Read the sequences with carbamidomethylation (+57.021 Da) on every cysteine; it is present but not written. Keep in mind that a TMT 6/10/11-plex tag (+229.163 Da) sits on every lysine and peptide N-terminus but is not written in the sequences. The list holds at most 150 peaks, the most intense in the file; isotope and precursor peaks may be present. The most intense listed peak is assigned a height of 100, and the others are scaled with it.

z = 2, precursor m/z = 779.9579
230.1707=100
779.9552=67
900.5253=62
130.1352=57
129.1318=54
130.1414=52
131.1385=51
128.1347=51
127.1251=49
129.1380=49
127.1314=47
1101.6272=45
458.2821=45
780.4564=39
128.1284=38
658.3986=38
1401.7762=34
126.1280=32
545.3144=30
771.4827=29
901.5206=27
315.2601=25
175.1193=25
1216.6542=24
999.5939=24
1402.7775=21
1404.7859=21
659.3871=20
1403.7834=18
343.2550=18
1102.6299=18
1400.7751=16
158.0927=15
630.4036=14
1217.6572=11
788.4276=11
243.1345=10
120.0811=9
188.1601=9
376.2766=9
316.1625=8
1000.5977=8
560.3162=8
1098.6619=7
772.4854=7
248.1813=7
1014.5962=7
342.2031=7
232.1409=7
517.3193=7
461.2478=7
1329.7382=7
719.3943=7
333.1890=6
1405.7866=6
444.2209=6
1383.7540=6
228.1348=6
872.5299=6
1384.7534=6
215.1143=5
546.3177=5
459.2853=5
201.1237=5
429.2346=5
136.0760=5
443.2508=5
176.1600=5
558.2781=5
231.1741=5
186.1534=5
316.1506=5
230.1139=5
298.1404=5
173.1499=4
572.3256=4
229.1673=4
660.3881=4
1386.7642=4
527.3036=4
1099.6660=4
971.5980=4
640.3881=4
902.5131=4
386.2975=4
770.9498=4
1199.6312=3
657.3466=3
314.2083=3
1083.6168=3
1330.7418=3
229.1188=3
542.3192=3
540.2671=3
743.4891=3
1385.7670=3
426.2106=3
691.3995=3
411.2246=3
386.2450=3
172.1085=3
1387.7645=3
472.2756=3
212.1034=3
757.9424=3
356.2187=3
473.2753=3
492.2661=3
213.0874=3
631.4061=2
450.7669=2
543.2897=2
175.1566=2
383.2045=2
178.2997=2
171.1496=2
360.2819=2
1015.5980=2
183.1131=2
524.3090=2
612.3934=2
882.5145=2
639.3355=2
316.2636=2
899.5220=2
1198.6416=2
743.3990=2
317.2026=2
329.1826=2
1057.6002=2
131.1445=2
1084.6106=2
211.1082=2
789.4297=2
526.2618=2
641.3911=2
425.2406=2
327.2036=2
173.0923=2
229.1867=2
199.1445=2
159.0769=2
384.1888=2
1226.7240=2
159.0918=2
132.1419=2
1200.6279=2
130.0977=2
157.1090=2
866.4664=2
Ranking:
  IDSILEVVQTGR: near certain, 99%
PTMs: only the fixed ones; Formula: C65[13C]4H120N17[15N]O22; Calculated mass: 1557.8929 Da; Share of listed intensity explained: 82%; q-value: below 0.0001; Protein match: Protein PALS2 (Pals2, Q9JLB0); Protein positions: 432-443; Protein's organism: Mus musculus; Order taken from the database: none
Labelled peaks:
m/z 175.1193: y1
m/z 232.1409: y2
m/z 333.1890: y3
m/z 461.2478: y4
m/z 560.3162: y5
m/z 659.3871: y6
m/z 788.4276: y7
m/z 1014.5962: y9
m/z 1101.6272: y10
m/z 1216.6542: y11
m/z 343.2550: b1
m/z 458.2821: b2
m/z 545.3144: b3
m/z 658.3986: b4
m/z 771.4827: b5
m/z 900.5253: b6
m/z 999.5939: b7
m/z 1098.6619: b8
m/z 1226.7240: b9
m/z 157.1090: y1-H2O
m/z 158.0927: y1-NH3
m/z 215.1143: y2-NH3
m/z 316.1625: y3-NH3
m/z 444.2209: y4-NH3
m/z 543.2897: y5-NH3
m/z 1083.6168: y10-H2O
m/z 1198.6416: y11-H2O
m/z 1199.6312: y11-NH3
m/z 527.3036: b3-H2O
m/z 640.3881: b4-H2O
m/z 882.5145: b6-H2O
m/z 315.2601: a1
m/z 517.3193: a3
m/z 630.4036: a4
m/z 743.4891: a5
m/z 872.5299: a6
m/z 971.5980: a7
m/z 770.9498: precursor-H2O²⁺
m/z 779.9552: precursor²⁺
m/z 159.0769: TG internal
m/z 171.1496: VV-CO internal
m/z 183.1131: SI-H2O internal
m/z 199.1445: VV internal
m/z 201.1237: SI internal
m/z 211.1082: EV-H2O internal
m/z 212.1034: QT-H2O internal
m/z 228.1348: VQ internal
m/z 229.1188: EV internal
m/z 230.1139: QT internal
m/z 243.1345: LE internal
m/z 298.1404: DSI-H2O internal
m/z 314.2083: SIL internal
m/z 316.1506: DSI internal
m/z 327.2036: VVQ internal
m/z 329.1826: VQT internal
m/z 342.2031: LEV internal
m/z 356.2187: ILE internal
m/z 429.2346: DSIL internal
m/z 443.2508: SILE internal
m/z 230.1707: tag ion
m/z 126.1280: tag reporter
m/z 127.1251: tag reporter
m/z 127.1314: tag reporter
m/z 128.1284: tag reporter
m/z 128.1347: tag reporter
m/z 129.1318: tag reporter
m/z 129.1380: tag reporter
m/z 130.1352: tag reporter
m/z 130.1414: tag reporter
m/z 131.1385: tag reporter
m/z 131.1445: tag reporter
m/z 132.1419: tag reporter+i
m/z 231.1741: tag ion+i
m/z 316.2636: a1+i
m/z 459.2853: b2+i
m/z 546.3177: b3+i
m/z 631.4061: a4+i
m/z 641.3911: b4-H2O+i
m/z 660.3881: y6+i
m/z 772.4854: b5+i
m/z 780.4564: precursor²⁺+i
m/z 789.4297: y7+i
m/z 901.5206: b6+i
m/z 1000.5977: b7+i
m/z 1015.5980: y9+i
m/z 1084.6106: y10-H2O+i
m/z 1099.6660: b8+i
m/z 1102.6299: y10+i
m/z 1200.6279: y11-NH3+i
m/z 1217.6572: y11+i

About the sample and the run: Organism of origin: Mus musculus. Experimental condition: material: spinal cord, Triton X-100 insoluble fraction; extract: 0.5% Triton X-100 insoluble fraction. Enzyme used for proteolysis: trypsin. Data acquired on Orbitrap Fusion Lumos.